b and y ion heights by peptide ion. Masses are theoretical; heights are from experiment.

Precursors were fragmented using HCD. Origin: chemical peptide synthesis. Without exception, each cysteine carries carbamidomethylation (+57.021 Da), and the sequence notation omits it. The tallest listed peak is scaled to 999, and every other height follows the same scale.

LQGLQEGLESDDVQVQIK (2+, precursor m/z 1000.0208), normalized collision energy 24
	147.113		90 = y1
	242.150		270 = b2
	260.197		150 = y2
	299.171		440 = b3
	388.255		400 = y3
	412.255		230 = b4
	487.324		260 = y4
	540.314		220 = b5
	615.382		250 = y5
	669.357		210 = b6
	714.451		120 = y6
	726.378		110 = b7
	794.397		150 = y14^2+
	829.478		150 = y7
	839.462		170 = b8
	850.939		50 = y15^2+
	879.449		280 = y16^2+
	943.479		150 = y17^2+
	944.505		240 = y8
	968.505		190 = b9
	1031.537		699 = y9
	1055.537		40 = b10
	1160.579		839 = y10
	1170.564		80 = b11
	1273.663		220 = y11
	1285.591		50 = b12
	1330.685		999 = y12
	1384.659		120 = b13
	1459.728		739 = y13
	1512.718		90 = b14
	1587.786		420 = y14
	1611.786		140 = b15
	1700.870		60 = y15
	1739.845		60 = b16
	1757.892		340 = y16

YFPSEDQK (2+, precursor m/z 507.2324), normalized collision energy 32
	147.113		30 = y1
	275.171		150 = y2
	311.139		90 = b2
	352.167		410 = y6^2+
	390.198		50 = y3
	408.192		30 = b3
	425.701		20 = y7^2+
	519.241		50 = y4
	606.273		180 = y5
	703.326		999 = y6
	850.394		30 = y7

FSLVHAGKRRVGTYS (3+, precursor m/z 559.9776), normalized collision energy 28
	106.050		30 = y1
	235.108		260 = b2
	348.192		60 = b3
	447.260		20 = b4
	512.288		50 = y9^2+
	547.807		160 = y10^2+
	584.319		20 = b5
	616.336		779 = y11^2+
	665.871		809 = y12^2+
	722.413		999 = y13^2+
	765.929		969 = y14^2+
	786.942		20 = b14^2+

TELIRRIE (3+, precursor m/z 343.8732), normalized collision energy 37
	148.060		241 = y1
	231.098		103 = b2
	261.145		69 = y2
	287.177		609 = y4^2+
	343.719		930 = y5^2+
	400.261		999 = y6^2+
	417.246		333 = y3
	464.782		390 = y7^2+
	573.347		46 = y4

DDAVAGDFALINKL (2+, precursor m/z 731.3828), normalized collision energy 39
	231.061		989 = b2
	260.197		150 = y2
	302.098		999 = b3
	374.240		200 = y3
	401.167		100 = b4
	472.204		20 = b5
	487.324		80 = y4
	600.408		40 = y5
	671.445		20 = y6
	818.513		20 = y7
	990.562		20 = y9
	1061.599		30 = y10